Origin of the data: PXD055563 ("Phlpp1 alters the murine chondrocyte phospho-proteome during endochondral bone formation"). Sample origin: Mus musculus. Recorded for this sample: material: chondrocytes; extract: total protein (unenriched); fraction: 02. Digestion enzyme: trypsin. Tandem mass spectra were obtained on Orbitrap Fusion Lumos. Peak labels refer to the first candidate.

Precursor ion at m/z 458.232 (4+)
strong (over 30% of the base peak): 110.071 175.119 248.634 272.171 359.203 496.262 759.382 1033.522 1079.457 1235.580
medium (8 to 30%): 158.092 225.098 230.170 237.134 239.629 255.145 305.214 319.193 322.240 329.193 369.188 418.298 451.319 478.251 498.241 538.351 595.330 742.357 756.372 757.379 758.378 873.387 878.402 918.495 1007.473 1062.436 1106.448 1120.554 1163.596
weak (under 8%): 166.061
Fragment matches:
y1 +R	175.119
y2 +P	272.171
y3 +S	359.203
y4 +H	496.262
y4++	248.634
y5 +V	595.330
b1 +(+304.21)-L	418.298
b5	918.495
b6 +D	1033.522
b7 +S	1120.554
b8 +D	1235.580
y1-NH3	158.092
y2-NH3	255.145
y4-H2O	478.251
y4-H2O++	239.629
internal-HS	225.098
internal-VH	237.134
immonium H	110.071
whole tag	305.214
Rank 1: (+304.21)-LNRDDDSDVHSPR
Chance of being right: 99%
Alternative assignments: none found
Mods: a TMTpro tag on the N-terminus
Elemental formula: C68[13C]7H121N23[15N]2O28
Theoretical neutral mass: 1828.8988 Da
Share of listed intensity explained: 65%
Bond coverage: 9 of 12
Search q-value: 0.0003
From protein: Sorbin and SH3 domain-containing protein 1 (Sorbs1, Q62417)
Protein positions: 240-252
Neutral mass: 1828.899 Da
Order not shown by the fragments: N2-D5